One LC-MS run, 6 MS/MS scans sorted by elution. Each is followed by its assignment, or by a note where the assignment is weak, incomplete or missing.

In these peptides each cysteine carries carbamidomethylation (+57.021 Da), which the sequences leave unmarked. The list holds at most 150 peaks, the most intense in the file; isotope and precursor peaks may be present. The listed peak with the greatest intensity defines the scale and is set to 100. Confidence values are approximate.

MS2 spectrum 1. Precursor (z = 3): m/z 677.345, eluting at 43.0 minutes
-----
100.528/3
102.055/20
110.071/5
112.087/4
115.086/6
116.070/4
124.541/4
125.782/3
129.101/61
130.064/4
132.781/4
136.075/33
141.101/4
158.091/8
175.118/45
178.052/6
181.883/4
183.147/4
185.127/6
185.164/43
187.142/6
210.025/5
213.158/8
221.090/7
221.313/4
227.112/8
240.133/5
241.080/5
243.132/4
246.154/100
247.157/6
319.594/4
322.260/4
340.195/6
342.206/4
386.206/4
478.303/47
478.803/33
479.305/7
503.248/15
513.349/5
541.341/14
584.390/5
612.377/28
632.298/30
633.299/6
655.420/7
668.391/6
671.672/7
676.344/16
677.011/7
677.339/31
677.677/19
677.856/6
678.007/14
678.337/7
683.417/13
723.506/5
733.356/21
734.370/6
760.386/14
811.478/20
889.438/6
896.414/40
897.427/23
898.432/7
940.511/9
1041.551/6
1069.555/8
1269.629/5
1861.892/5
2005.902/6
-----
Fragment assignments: 175.118 y1, 246.154 y2, 503.248 y5, 632.298 y6, 760.386 y7, 889.438 y8, 541.341 b5, 612.377 b6, 683.417 b7, 342.206 b7++, 811.478 b8, 940.511 b9, 1069.555 b10, 1269.629 b12, 158.091 y1-NH3, 227.112 b2-NH3, 340.195 b3-NH3, 513.349 a5, 655.420 a7, 677.011 precursor+++, 185.127 int LA, 102.055 immonium E, 112.087 immonium R-NH3, 247.157 y2 isotope, 633.299 y6 isotope, 677.339 precursor+++ isotope, 677.677 precursor+++ 2nd isotope, 678.007 precursor+++ 3rd isotope
Top candidate: SRLLAAAQEEAEKEAADAR selected as M+1 (confident)
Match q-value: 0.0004 | Protein match: Peptide chain release factor 1 (prfA, Q9K4E4)

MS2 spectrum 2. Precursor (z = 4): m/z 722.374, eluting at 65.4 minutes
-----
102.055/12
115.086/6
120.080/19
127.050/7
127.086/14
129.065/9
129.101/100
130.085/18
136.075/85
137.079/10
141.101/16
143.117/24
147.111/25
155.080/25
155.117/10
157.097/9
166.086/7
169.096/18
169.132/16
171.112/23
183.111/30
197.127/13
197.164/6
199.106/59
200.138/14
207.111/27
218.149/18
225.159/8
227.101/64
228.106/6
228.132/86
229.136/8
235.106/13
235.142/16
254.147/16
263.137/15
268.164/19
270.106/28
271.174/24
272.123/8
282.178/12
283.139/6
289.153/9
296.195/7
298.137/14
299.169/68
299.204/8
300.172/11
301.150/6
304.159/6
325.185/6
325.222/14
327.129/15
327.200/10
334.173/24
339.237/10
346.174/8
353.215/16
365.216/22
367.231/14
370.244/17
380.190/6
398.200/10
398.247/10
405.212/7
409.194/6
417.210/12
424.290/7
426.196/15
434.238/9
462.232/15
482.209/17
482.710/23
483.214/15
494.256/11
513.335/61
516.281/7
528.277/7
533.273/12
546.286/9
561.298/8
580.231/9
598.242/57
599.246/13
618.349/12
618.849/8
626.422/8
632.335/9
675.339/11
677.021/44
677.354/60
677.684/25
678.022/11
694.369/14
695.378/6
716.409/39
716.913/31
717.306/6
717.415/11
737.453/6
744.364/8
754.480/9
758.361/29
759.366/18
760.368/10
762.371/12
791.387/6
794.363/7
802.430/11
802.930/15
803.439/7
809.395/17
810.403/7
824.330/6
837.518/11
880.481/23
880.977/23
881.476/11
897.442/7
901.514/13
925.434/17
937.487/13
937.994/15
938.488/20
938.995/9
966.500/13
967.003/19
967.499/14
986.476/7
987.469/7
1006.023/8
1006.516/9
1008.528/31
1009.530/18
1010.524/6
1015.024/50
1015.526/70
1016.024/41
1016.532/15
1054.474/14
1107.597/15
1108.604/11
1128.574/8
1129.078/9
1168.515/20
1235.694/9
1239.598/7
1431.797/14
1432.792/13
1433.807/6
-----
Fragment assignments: 147.111 y1, 218.149 y2, 365.216 y3, 183.111 y3++, 494.256 y4, 694.369 y6, 809.395 y7, 937.487 y8, 1008.528 y9, 1107.597 y10, 1235.694 y11, 618.349 y11++, 1431.797 y13, 716.409 y13++, 516.281 y14+++, 802.430 y15++, 880.481 y17++, 966.500 y19++, 1015.024 y20++, 677.021 y20+++, 129.065 b2, 228.132 b3, 299.169 b4, 561.298 b6, 632.335 b7, 129.101 y1-H2O, 130.085 y1-NH3, 677.354 y6-NH3, 791.387 y7-H2O, 1006.023 y20-H2O++, 200.138 a3, 271.174 a4, 270.106 int PGN(+0.98), 272.123 int N(+0.98)GV, 298.137 int APE, 299.204 int KVA, 325.222 int PVK, 327.129 int PGN(+0.98)G, 327.200 int GVAV, 334.173 int AVY, 405.212 int AVYA, 424.290 int PVKV, 426.196 int PGN(+0.98)GV, 483.214 int PGN(+0.98)GVG, 102.055 immonium E, 120.080 immonium F, 136.075 immonium Y, 137.079 immonium Y isotope, 229.136 b3 isotope, 300.172 b4 isotope, 618.849 y11++ isotope, 695.378 y6 isotope, 716.913 y13++ isotope, 717.415 y13++ 2nd isotope, 802.930 y15++ isotope, 810.403 y7 isotope, 880.977 y17++ isotope, 881.476 y17++ 2nd isotope, 967.003 y19++ isotope, 967.499 y19++ 2nd isotope, 1006.516 y20-H2O++ isotope, 1009.530 y9 isotope, 1015.526 y20++ isotope, 1016.024 y20++ 2nd isotope, 1016.532 y20++ 3rd isotope, 1108.604 y10 isotope, 1432.792 y13 isotope, 1433.807 y13 2nd isotope
Top candidate: AGVAVYAPEPGN(+0.98)GVGDPVKVAKDSIEFAK (fairly confident)
Protein match: Signal recognition particle protein (ffh, O69874)

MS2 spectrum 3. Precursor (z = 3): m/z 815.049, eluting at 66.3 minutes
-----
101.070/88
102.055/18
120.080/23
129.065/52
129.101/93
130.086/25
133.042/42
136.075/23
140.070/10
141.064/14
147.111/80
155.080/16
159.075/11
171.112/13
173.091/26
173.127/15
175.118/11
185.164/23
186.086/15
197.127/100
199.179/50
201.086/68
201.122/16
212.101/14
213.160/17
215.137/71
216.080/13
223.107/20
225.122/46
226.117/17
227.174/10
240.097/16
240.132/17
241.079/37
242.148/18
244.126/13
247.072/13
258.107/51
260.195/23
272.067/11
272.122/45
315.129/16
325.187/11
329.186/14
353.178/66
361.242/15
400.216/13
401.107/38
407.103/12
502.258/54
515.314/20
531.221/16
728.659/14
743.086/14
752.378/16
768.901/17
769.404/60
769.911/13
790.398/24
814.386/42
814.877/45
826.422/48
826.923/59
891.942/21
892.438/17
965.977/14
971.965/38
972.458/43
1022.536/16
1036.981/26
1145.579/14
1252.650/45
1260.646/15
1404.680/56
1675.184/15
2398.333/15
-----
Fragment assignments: 147.111 y1, 260.195 y2, 361.242 y3, 1252.650 y10, 768.901 y13++, 826.422 y14++, 891.942 y15++, 971.965 y16++, 129.101 y1-H2O, 130.086 y1-NH3, 225.122 b2-H2O, 353.178 b3-H2O, 102.055 a1, 215.137 a2, 407.103 int CMD, 531.221 int LQEC, 101.070 immonium Q, 120.080 immonium F, 133.042 immonium C(cam), 769.404 y13++ isotope, 769.911 y13++ 2nd isotope, 826.923 y14++ isotope, 892.438 y15++ isotope, 972.458 y16++ isotope
Top candidate: ELQECMDANVMVFRTEQTIK selected as M+1 (fairly confident)
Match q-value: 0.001 | Protein match: Succinate dehydrogenase flavoprotein subunit (dhsA, Q9KZ90)

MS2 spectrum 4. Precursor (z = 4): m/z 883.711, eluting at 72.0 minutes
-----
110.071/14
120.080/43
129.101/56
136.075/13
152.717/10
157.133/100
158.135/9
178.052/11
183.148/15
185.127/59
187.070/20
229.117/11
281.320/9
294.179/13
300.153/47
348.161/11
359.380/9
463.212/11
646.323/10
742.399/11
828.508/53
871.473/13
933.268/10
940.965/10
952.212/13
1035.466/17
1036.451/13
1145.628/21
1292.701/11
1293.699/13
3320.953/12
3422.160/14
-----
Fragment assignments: 828.508 y7, 1145.628 y10, 1292.701 y11, 185.127 b2, 300.153 b3, 129.101 y1-H2O, 157.133 a2, 187.070 int DA, 229.117 int LD, 463.212 int DVFT, 120.080 immonium F, 158.135 a2 isotope, 1293.699 y11 isotope
Top candidate: ALDAGGPLTQSALTKNDVQAADVFTTDPTIIKEK selected as M+3 (doubtful) / ALDAGGPLTQSALTKN(+0.98)DVQAADVFTTDPTIIKEK selected as M+2 (doubtful) / ALDAGGPLTQ(+0.98)SALTKNDVQAADVFTTDPTIIKEK selected as M+2 (doubtful) / ALDAGGPLTQSALTKNDVQ(+0.98)AADVFTTDPTIIKEK selected as M+2 (doubtful)
Deamidation and a 13C precursor both add about 1 Da.

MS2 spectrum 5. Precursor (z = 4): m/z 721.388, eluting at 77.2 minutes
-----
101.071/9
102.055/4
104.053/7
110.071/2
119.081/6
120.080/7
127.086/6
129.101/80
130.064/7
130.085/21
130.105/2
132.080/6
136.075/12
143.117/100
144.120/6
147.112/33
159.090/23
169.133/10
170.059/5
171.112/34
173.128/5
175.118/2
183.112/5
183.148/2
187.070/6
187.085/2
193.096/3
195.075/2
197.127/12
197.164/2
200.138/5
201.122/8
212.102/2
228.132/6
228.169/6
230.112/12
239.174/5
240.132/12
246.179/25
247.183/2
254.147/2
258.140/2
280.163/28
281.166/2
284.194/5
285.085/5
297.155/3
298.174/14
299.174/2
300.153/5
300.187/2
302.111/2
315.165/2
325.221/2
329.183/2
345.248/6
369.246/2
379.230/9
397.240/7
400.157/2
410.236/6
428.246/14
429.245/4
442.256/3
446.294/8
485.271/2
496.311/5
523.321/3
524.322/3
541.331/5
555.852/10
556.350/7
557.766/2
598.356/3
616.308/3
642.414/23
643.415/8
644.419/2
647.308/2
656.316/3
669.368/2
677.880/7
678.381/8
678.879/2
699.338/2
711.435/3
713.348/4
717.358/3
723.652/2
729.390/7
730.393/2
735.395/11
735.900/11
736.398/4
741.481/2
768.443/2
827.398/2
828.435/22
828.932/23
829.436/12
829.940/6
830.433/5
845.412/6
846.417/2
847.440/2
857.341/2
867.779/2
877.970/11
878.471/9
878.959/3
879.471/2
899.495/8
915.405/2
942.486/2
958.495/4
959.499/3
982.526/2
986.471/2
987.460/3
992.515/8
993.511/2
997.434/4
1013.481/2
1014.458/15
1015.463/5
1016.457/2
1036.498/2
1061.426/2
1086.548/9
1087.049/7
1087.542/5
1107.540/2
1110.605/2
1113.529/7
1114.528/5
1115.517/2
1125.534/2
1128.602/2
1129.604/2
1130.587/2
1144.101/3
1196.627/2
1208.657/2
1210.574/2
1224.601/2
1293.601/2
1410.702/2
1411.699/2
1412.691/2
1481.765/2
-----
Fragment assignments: 147.112 y1, 246.179 y2, 345.248 y3, 173.128 y3++, 446.294 y4, 642.414 y6, 741.481 y7, 555.852 y10++, 677.880 y12++, 735.395 y13++, 828.435 y14++, 877.970 y15++, 992.515 y17++, 1086.548 y19++, 171.112 b2, 284.194 b3, 598.356 b6, 711.435 b7, 899.495 b9, 1128.602 b11, 129.101 y1-H2O, 130.085 y1-NH3, 228.169 y2-H2O, 669.368 y12-NH3++, 982.526 b10-H2O, 1013.481 b18-NH3++, 143.117 a2, 169.133 int VP-CO, 183.112 int VT-H2O, 187.070 int GE, 197.127 int VP, 200.138 int QV-CO, 201.122 int VT, 212.102 int TQ-H2O, 228.132 int QV, 230.112 int TQ, 280.163 int PVT-H2O, 297.155 int GEK-H2O, 298.174 int PVT, 300.153 int LGE, 300.187 int VTV, 302.111 int WD, 315.165 int GEK, 329.183 int TQV, 397.240 int VPVT, 428.246 int LGEK, 496.311 int PVTVV, 101.071 immonium Q, 102.055 immonium E, 104.053 immonium M, 159.090 immonium W, 130.105 y1-H2O isotope, 144.120 a2 isotope, 247.183 y2 isotope, 281.166 int PVT-H2O isotope, 429.245 int LGEK isotope, 556.350 y10++ isotope, 643.415 y6 isotope, 644.419 y6 2nd isotope, 678.381 y12++ isotope, 678.879 y12++ 2nd isotope, 735.900 y13++ isotope, 736.398 y13++ 2nd isotope, 828.932 y14++ isotope, 829.436 y14++ 2nd isotope, 829.940 y14++ 3rd isotope, 878.471 y15++ isotope, 1087.049 y19++ isotope, 1087.542 y19++ 2nd isotope, 1129.604 b11 isotope
Top candidate: GILGEKLGMTQVWDEN(+0.98)NRVVPVTVVK (fairly confident) / GILGEKLGMTQVWDENN(+0.98)RVVPVTVVK (doubtful)
The fragments leave the site open.
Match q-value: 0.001 | Protein match: Large ribosomal subunit protein uL3 (rplC, Q9L0E0)

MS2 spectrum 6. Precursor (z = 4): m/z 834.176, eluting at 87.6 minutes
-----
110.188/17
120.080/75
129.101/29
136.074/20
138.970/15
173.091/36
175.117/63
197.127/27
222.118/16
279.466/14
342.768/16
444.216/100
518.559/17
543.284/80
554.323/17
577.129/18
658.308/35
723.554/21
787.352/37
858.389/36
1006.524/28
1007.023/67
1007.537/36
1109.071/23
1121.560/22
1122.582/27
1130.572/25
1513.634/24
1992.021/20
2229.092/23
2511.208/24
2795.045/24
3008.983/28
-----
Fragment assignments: 175.117 y1, 444.216 y4, 543.284 y5, 658.308 y6, 787.352 y7, 858.389 y8, 1006.524 b18++, 1130.572 b20++, 1121.560 b20-H2O++, 173.091 int TA, 197.127 int PV, 120.080 immonium F, 1007.023 b18++ isotope
Top candidate: IRLETFAEGPVELVRGDEFTITAEDVPGDR selected as M+2 (fairly confident)
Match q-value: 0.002 | Protein match: Pyruvate kinase (pyk2, Q9L299)

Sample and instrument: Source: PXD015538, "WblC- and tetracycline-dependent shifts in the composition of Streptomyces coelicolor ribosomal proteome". In terms of species, the sample is from Streptomyces coelicolor A3(2). Sample details: strain: A3(2); material: 70S ribosome fraction; genotype: wild type; treatment: untreated. Protein cleavage by trypsin. Fragmentation: HCD; instrument: Q Exactive.